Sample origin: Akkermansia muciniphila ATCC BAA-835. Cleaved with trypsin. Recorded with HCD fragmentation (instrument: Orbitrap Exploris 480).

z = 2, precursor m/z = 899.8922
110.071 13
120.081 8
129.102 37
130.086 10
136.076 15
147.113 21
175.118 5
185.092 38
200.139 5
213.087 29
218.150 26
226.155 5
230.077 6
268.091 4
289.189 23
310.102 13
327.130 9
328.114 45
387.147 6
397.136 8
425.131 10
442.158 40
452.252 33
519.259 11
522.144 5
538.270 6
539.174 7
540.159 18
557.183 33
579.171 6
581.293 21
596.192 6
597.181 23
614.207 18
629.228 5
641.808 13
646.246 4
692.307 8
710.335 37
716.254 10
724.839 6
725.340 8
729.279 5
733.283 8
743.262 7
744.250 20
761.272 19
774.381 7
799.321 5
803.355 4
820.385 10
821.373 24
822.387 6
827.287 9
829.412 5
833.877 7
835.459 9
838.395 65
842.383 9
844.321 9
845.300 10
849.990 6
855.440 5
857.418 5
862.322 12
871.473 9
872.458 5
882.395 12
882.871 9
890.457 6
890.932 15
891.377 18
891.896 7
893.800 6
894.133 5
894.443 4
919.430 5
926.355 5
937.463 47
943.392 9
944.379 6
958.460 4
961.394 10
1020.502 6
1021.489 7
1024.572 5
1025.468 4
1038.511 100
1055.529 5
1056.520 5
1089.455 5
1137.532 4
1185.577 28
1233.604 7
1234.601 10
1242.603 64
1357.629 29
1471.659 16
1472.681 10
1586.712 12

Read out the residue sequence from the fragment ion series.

Neutral mass 1797.770 Da (precursor m/z 899.8922, 2+).

y series, C-terminal end first, starting from the mass of water plus a proton (19.018):
y1 147.113: +128.095 = K
y2 218.150: +71.037 = A
y3 289.189: +71.039 = A
y4 452.252: +163.063 = Y
y5 581.293: +129.041 = E
y6 710.335: +129.042 = E
y7 838.395: +128.060 = Q
y8 937.463: +99.068 = V
y9 1038.511: +101.048 = T
y10 1185.577: +147.066 = F
y11 1242.603: +57.026 = G
y12 1357.629: +115.026 = D
y13 1471.659: +114.030 = N
Step from the last y ion to MH+: 327.12 = a stretch that the mass alone does not identify

b series | from N-terminus | start H+ (1.007):
b2 213.087: +212.080 = possibly D + P
b3 328.114: +115.027 = D
b4 442.158: +114.044 = N
b5 557.183: +115.025 = D
b6 614.207: +57.024 = G
b7 761.272: +147.065 = F
b8 862.322: +101.050 = T
b9 961.394: +99.072 = V
b10 1089.455: +128.061 = Q

What the steps support is (212.080 Da)DNDGFTVQEEYAAK; they leave the rest open.

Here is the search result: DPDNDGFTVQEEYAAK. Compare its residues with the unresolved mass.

The gap of 212.080 is DP, calculated 212.080.
The peptide's calculated mass is 1797.769 Da.

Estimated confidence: 99%
Fragment annotation: 1038.511 y9; 838.395 y7; 1242.603 y11; 937.463 y8; 328.114 b3; 442.158 b4; 185.092 a2; 129.102 y1-H2O; 710.335 y6; 557.183 b5; 452.252 y4; 213.087 b2; 1357.629 y12; 1185.577 y10; 218.150 y2; 821.373 y7-NH3; 289.189 y3; 597.181 b6-NH3; 581.293 y5; 147.113 y1; 744.250 b7-NH3; 761.272 b7; 540.159 b5-NH3; 614.207 b6; 891.377 precursor-NH3++; 1471.659 y13; 136.076 Y immonium; 310.102 b3-H2O; 1586.712 y14; 862.322 b8; 961.394 b9; 845.300 b8-NH3; 820.385 y7-H2O; 425.131 b4-NH3; 130.086 y1-NH3; 844.321 b8-H2O; 842.383 y15++; 327.130 internal-PDN; 120.081 F immonium; 733.283 a7; 743.262 b7-H2O; 1021.489 y9-NH3; 539.174 b5-H2O; 596.192 b6-H2O; 230.077 internal-DN; 1020.502 y9-H2O; 1089.455 b10; 200.139 y2-H2O; 646.246 internal-PDNDGF